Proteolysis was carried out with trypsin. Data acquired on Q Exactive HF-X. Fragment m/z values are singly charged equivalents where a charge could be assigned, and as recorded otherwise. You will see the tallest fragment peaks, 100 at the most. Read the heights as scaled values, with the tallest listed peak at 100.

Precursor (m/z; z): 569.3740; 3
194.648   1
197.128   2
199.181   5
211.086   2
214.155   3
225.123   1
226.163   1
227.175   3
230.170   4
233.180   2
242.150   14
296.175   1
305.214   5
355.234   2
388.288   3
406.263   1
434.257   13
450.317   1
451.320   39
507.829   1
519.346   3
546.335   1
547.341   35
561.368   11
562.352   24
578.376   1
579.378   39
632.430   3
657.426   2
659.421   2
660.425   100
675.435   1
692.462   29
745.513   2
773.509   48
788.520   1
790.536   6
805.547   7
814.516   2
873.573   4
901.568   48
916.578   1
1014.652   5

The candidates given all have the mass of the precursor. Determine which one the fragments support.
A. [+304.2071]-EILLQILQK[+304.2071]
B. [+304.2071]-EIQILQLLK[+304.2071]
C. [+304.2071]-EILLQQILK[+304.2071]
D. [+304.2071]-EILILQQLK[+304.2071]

Option A. A count of matched b and y ions gives 11 for A, 6 for B, 8 for C and 8 for D.

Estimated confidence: 0.99
Peak labels: {"int(IL-CO)": 199.181, "int(LQ-CO)": 214.155, "y1++": 226.163, "int(IL)": 227.175, "int(LQ)": 242.150, "whole tag": 305.214, "int(LLQ)": 355.234, "a1": 406.263, "b1": 434.257, "y1": 451.320, "a2": 519.346, "b2": 547.341, "y2-H2O": 561.368, "y2-NH3": 562.352, "y2": 579.378, "a3": 632.430, "b3": 660.425, "y3-NH3": 675.435, "y3": 692.462, "a4": 745.513, "b4": 773.509, "y4-NH3": 788.520, "y4": 805.547, "a5": 873.573, "b5": 901.568, "y5-NH3": 916.578, "b6": 1014.652}